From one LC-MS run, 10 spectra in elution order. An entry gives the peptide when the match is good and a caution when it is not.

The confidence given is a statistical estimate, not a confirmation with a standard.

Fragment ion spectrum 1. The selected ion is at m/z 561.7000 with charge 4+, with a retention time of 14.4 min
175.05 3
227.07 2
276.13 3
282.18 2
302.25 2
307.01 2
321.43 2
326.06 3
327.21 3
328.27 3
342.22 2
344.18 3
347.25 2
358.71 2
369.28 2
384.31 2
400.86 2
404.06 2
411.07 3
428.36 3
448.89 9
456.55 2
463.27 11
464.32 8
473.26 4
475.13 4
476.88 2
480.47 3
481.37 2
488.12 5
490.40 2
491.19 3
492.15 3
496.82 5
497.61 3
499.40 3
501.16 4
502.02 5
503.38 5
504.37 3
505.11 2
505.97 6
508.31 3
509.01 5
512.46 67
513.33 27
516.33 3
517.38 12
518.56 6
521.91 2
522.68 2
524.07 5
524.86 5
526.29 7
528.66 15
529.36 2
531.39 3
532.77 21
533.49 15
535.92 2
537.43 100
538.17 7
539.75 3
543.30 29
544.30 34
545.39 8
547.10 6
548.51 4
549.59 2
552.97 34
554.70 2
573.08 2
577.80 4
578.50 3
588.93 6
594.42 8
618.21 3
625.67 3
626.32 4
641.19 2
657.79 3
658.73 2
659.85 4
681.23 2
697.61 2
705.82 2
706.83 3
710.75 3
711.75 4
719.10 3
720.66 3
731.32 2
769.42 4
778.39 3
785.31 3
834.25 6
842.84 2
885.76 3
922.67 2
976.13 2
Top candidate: TKS[Phospho]DES[Phospho]GEEKNGDEDC[Carbamidomethyl]QR (50%); T[Phospho]KSDES[Phospho]GEEKNGDEDC[Carbamidomethyl]QR (45%)
Source protein: La-related protein 1 (Larp1, Q6ZQ58)
Precursor neutral mass: 2242.771 Da
Fragment ions for the first candidate: 175.05 (y1), 463.27 (y3), 641.19 (b5), 543.30 (b5-98), 448.89 (b8-98(2+)), 537.43 (precursor-98(4+))

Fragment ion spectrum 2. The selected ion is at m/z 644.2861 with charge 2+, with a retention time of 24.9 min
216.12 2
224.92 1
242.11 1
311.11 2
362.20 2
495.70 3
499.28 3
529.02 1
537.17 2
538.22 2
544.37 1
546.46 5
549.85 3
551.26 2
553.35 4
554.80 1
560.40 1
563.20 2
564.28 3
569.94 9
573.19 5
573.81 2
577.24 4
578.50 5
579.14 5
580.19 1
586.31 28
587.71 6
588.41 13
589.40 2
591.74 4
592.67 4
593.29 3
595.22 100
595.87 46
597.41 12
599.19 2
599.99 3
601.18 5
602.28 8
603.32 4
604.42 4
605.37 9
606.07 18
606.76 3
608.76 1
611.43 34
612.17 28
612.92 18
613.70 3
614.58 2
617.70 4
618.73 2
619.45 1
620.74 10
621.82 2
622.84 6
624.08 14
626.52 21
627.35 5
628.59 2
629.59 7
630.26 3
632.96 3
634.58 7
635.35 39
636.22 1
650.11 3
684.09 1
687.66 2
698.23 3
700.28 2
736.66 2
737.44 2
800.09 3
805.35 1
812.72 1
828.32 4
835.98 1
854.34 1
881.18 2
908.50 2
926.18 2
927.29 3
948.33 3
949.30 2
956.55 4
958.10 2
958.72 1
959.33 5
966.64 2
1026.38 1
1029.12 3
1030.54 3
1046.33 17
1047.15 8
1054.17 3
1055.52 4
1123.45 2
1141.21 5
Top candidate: LKSGM[Oxidation]S[Phospho]PEQSK (90%); LKS[Phospho]GM[Oxidation]SPEQSK (5%)
Formula: C49H87N14O22PS
Matched intensity: 31%
Source protein: Serine/arginine repetitive matrix protein 2 (Srrm2, Q8BTI8)
Precursor neutral mass: 1286.558 Da
Fragment ions for the first candidate: 588.41 (y5), 959.33 (y8), 1046.33 (y9), 700.28 (b6), 216.12 (y2-18), 948.33 (y9-98), 602.28 (b6-98), 828.32 (b8-98), 956.55 (b9-98), 595.22 (precursor-98(2+)), 635.35 (precursor-18(2+)), 589.40 (y5 13C), 1047.15 (y9 13C)

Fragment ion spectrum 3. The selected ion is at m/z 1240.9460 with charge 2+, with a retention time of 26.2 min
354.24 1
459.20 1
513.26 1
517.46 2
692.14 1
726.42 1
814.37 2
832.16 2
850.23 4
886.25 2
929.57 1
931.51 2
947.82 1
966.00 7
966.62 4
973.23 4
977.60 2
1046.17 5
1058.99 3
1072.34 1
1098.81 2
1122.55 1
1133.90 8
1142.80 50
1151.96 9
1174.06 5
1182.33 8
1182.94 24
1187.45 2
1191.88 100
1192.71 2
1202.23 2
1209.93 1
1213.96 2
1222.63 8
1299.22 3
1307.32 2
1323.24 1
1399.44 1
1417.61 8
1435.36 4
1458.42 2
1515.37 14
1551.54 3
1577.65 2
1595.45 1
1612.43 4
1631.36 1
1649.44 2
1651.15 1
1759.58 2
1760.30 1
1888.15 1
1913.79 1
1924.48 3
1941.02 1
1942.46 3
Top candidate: not identified
Precursor neutral mass: 2479.877 Da

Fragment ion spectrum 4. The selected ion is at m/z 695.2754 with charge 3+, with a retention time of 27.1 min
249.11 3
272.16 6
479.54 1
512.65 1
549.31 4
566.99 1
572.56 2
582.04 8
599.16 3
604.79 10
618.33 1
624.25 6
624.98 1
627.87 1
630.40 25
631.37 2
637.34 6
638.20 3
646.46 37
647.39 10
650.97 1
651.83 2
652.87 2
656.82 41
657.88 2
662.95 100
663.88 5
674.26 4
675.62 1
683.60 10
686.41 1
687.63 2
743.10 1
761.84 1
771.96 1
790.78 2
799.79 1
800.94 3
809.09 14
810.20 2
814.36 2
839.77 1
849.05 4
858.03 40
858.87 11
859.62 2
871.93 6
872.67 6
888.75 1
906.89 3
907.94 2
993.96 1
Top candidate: SSS[Phospho]PEDRYTEQERS[Phospho]PR (25%); S[Phospho]SSPEDRYTEQERS[Phospho]PR (10%); SS[Phospho]SPEDRYTEQERS[Phospho]PR (5%)
Precursor neutral mass: 2082.804 Da
Fragment ions for the first candidate: 272.16 (y2), 871.93 (y13(2+)), 249.11 (y4-98(2+)), 858.03 (b14-98(2+)), 604.79 (b15-98(3+) or y14-98(3+)), 662.95 (precursor-98(3+))

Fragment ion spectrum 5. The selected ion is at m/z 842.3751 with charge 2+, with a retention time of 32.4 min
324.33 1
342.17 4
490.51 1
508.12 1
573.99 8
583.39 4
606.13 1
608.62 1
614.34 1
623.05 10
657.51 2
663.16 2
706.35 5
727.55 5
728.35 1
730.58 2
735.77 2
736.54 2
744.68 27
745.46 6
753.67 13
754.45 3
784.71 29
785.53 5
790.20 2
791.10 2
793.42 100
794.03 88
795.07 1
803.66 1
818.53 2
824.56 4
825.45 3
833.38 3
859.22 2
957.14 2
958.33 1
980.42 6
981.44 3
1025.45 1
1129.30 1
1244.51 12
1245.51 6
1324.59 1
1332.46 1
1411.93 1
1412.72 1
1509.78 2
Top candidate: GSKS[Phospho]PS[Phospho]PRPNMPIR (80%); GS[Phospho]KSPS[Phospho]PRPNMPIR (5%)
Source protein: 3'-5' RNA helicase YTHDC2 (Ythdc2, B2RR83)
Precursor neutral mass: 1682.736 Da
Fragment ions for the first candidate: 727.55 (y6), 980.42 (y8), 1244.51 (y10), 623.05 (y10(2+)), 657.51 (y11-98(2+)), 342.17 (b4-98), 606.13 (b6-98), 859.22 (b8-98), 793.42 (precursor-98(2+)), 833.38 (precursor-18(2+)), 728.35 (y6 13C), 981.44 (y8 13C), 1245.51 (y10 13C)

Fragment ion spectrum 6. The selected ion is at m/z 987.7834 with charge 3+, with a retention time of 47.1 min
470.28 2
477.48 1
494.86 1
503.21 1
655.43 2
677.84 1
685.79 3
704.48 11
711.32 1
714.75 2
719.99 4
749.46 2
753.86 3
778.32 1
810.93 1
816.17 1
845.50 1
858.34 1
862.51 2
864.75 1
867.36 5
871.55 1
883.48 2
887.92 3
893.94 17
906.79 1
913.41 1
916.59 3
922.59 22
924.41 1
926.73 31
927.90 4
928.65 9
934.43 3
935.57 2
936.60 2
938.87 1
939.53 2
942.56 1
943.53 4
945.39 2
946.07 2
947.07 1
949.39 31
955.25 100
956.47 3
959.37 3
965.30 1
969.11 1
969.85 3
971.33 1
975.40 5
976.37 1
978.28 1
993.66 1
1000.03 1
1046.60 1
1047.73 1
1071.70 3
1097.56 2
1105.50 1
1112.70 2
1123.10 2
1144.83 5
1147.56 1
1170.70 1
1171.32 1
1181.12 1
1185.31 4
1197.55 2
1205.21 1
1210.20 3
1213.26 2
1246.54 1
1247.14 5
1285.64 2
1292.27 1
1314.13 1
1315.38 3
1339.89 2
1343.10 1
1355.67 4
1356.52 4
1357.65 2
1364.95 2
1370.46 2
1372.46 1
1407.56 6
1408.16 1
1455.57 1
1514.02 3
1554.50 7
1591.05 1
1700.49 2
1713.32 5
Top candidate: LAPGSS[Phospho]RES[Phospho]C[Carbamidomethyl]HIVPEMHQALMPVVR (35%); LAPGS[Phospho]SRES[Phospho]C[Carbamidomethyl]HIVPEMHQALMPVVR (35%); LAPGS[Phospho]S[Phospho]RESC[Carbamidomethyl]HIVPEMHQALMPVVR (20%)
Source protein: Protein KASH5 (Kash5, Q80VJ8)
Precursor neutral mass: 2960.328 Da
Fragment ions for the first candidate: 1407.56 (y12), 704.48 (y12(2+)), 753.86 (y13(2+)), 959.37 (y16(2+)), 1185.31 (y19(2+)), 926.73 (y23(3+)), 1554.50 (b13), 893.94 (y23-98(3+) or y22(3+)), 955.25 (precursor-98(3+))

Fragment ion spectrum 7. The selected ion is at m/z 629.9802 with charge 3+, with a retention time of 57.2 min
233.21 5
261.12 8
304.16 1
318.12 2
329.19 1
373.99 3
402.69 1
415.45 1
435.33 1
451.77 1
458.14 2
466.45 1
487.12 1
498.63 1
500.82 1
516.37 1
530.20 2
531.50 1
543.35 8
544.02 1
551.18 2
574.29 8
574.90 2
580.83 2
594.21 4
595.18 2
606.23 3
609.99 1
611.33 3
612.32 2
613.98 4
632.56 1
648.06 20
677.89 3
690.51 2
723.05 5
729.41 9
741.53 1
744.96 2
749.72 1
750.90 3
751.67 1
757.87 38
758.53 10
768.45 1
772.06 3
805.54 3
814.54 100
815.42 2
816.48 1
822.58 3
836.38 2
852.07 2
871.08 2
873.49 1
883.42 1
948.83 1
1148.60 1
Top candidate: M[Oxidation]LLRS[Phospho]APS[Phospho]QAVAIRAK (90%); FLLGYFPWDSTKEER (5%)
Formula: C74H136N24O27P2S
Matched intensity: 52%
Source protein: Uncharacterized protein (Gm5468, Q8C3D3)
Precursor neutral mass: 1886.919 Da
Fragment ions for the first candidate: 814.54 (y14(2+)), 543.35 (y14(3+)), 261.12 (b2), 822.58 (b15-98(2+)), 757.87 (y13(2+) or b13(2+))

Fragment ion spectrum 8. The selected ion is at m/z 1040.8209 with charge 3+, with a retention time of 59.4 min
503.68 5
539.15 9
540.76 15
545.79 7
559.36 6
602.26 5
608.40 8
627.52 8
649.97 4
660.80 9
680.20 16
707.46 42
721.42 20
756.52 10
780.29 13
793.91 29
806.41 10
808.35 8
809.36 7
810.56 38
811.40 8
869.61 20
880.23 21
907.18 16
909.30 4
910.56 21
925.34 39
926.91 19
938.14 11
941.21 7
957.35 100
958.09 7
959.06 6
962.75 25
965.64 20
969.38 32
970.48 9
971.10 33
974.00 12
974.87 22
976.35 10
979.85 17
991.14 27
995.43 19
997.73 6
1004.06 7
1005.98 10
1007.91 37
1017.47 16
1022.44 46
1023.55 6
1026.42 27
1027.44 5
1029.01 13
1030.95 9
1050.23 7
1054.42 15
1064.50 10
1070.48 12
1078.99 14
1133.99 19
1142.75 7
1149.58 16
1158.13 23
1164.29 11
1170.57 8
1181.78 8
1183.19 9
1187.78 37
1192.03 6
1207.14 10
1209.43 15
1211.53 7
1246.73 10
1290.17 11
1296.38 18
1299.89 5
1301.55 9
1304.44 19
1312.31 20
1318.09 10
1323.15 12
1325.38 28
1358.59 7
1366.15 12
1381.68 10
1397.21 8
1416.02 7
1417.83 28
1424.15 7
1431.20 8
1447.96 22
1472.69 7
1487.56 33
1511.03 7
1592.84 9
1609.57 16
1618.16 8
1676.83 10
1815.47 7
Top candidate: unassigned
Precursor neutral mass: 3119.441 Da

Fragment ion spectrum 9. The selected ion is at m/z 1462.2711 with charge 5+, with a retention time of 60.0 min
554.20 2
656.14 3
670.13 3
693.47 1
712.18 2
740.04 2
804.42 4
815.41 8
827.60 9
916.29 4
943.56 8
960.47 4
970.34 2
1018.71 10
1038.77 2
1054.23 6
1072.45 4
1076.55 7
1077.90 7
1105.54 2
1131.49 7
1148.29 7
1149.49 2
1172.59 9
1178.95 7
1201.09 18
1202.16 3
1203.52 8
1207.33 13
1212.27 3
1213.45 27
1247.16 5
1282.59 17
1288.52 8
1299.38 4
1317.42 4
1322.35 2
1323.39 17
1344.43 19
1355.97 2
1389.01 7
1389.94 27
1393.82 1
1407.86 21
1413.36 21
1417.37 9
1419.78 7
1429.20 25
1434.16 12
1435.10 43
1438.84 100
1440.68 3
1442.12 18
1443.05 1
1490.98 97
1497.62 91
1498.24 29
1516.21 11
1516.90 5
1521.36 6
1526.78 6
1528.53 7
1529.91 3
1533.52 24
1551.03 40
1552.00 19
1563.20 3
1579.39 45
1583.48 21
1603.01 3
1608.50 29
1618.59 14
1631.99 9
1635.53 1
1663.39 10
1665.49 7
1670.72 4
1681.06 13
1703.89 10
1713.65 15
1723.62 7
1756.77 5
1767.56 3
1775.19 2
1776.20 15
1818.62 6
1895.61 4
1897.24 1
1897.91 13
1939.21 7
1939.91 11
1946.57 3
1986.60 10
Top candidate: not identified
Precursor neutral mass: 7306.319 Da

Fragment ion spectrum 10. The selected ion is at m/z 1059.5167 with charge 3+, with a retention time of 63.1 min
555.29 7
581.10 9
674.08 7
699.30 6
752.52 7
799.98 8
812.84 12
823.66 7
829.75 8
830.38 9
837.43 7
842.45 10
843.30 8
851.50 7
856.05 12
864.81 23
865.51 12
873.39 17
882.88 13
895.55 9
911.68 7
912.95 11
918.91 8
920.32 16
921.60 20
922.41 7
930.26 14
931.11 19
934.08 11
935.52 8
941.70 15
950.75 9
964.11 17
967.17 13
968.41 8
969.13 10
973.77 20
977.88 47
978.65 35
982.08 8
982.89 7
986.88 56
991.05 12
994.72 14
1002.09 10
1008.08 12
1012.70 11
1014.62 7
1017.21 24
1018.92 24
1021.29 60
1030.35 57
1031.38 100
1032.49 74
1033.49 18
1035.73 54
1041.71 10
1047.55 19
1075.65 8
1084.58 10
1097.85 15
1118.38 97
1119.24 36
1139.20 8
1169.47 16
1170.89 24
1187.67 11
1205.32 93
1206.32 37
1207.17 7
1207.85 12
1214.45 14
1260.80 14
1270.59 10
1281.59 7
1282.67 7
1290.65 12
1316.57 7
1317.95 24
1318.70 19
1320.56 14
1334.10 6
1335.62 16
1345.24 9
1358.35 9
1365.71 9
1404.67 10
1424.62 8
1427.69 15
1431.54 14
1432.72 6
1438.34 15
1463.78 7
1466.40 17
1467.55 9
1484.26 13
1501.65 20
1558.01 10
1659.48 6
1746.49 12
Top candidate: LC[Carbamidomethyl]KENSLDDQLMNLALLSSPEDMIEAAR (90%)
Formula: C132H222N36O48S3
Matched intensity: 38%
Precursor neutral mass: 3175.528 Da
Fragment ions: 1031.38 (y9), 1118.38 (y10), 1205.32 (y11), 1318.70 (y12), 1431.54 (y13), 865.51 (y16(2+)), 931.11 (y17(2+)), 1316.57 (b11), 873.39 (b15(2+)), 986.88 (b17(2+)), 1030.35 (b18(2+)), 1466.40 (b26(2+)), 1501.65 (b27(2+)), 1032.49 (y9 13C), 1119.24 (y10 13C), 1206.32 (y11 13C), 1432.72 (y13 13C)

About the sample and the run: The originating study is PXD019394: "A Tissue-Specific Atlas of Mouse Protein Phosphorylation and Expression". Biological source: Mus musculus. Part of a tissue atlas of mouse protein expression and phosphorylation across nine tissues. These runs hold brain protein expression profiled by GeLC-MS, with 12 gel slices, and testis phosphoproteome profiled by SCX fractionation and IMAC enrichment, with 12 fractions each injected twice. Tissue protein extracts separated by SDS-PAGE (65 µg), gel slices digested in-gel with trypsin; phosphopeptides enriched by SCX fractionation and IMAC; LC-MS/MS on LTQ-Velos-Orbitrap. Sample conditions: run type: fraction series; material: testis; extract: phosphopeptides, SCX-IMAC enrichment; fraction: 10. Proteolytic enzyme: trypsin. The experiment used CID for fragmentation. MS2 resolution: low (0.5 m/z tolerance).